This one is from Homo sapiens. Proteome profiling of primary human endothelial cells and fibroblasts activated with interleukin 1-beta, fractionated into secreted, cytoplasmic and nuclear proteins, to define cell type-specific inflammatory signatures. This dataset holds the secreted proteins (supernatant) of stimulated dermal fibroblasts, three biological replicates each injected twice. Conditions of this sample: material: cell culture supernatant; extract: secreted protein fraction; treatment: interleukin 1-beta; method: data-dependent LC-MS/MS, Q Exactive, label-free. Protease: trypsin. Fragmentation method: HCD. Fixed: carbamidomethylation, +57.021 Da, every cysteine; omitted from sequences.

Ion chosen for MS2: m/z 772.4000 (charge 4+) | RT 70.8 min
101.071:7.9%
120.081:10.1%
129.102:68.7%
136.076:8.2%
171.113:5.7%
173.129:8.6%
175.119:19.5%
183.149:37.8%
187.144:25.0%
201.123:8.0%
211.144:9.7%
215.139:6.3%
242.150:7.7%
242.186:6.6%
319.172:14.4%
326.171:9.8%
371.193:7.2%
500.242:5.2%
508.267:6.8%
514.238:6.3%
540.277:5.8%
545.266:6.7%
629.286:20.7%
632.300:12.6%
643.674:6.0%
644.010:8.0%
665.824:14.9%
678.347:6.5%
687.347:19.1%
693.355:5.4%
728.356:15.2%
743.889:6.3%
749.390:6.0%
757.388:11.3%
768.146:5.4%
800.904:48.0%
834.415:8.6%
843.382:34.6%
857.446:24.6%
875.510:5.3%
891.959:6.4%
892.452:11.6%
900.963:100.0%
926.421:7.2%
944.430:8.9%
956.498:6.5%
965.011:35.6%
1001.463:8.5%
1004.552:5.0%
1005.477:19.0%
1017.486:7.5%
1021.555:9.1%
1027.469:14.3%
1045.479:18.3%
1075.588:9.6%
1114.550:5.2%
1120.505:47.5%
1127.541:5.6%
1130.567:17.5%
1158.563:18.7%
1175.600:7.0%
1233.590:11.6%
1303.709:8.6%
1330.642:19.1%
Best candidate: DRDLEVDTTLKSLSQQIENIRSPEGSR, probability 99%
Mods: none
Molecular formula: C127H216N40O49
Monoisotopic mass: 3085.5640 Da
Precursor mass error: +2.2 ppm
Protein match: Collagen alpha-1(I) chain (COL1A1, P02452)
Species: Homo sapiens
Measured neutral mass: 3085.571 Da
Matched peaks: {"175.119": "y1", "319.172": "y3", "545.266": "y5", "632.300": "y6", "508.267": "y9++", "693.355": "y12++", "757.388": "y13++", "800.904": "y14++", "857.446": "y15++", "900.963": "y16++", "965.011": "y17++", "643.674": "y17+++", "1021.555": "y18++", "500.242": "b4", "629.286": "b5", "728.356": "b6", "843.382": "b7", "944.430": "b8", "1045.479": "b9", "1158.563": "b10", "687.347": "b12++", "743.889": "b13++", "1127.541": "y10-NH3", "891.959": "y16-H2O++", "892.452": "y16-NH3++", "956.498": "y17-NH3++", "926.421": "b8-H2O", "1027.469": "b9-H2O", "514.238": "b9-H2O++", "678.347": "b12-H2O++", "1017.486": "a9", "1130.567": "a10", "768.146": "p-NH3++++", "173.129": "int SL-CO", "187.144": "int TL-CO", "201.123": "int SL", "215.139": "int TL", "242.150": "int QI", "242.186": "int LK", "371.193": "int QIE", "101.071": "imm. Q", "644.010": "y17+++ isotope"}